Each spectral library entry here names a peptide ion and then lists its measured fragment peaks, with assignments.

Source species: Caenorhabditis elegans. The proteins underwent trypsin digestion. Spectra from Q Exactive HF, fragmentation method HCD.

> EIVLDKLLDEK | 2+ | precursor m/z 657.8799
110.071/34.8
120.081/48.4
129.102/36.3 y(1)-H2O
136.076/100.0
147.113/16.3 y(1)
185.165/7.9
197.128/8.2
201.124/28.7 int. LD-CO
215.139/85.4 a(2)
229.118/7.8 int. LD
243.134/54.2 b(2)
244.130/9.7 int. DK
258.144/42.1 y(2)-H2O
276.155/45.0 y(2)
288.204/16.4
324.192/11.5 b(3)-H2O
342.202/11.5 b(3)
350.151/8.3
402.227/11.1
511.283/12.8
536.815/15.2 y(9) 2+
546.801/10.8
575.811/12.1
577.356/28.1
624.312/42.4
632.331/33.2
648.869/27.8 parent-H2O 2+
698.417/10.3
745.446/11.2 y(6)
860.471/31.2 y(7)
973.555/19.6 y(8)
1072.618/35.5 y(9)
Conf.: near certain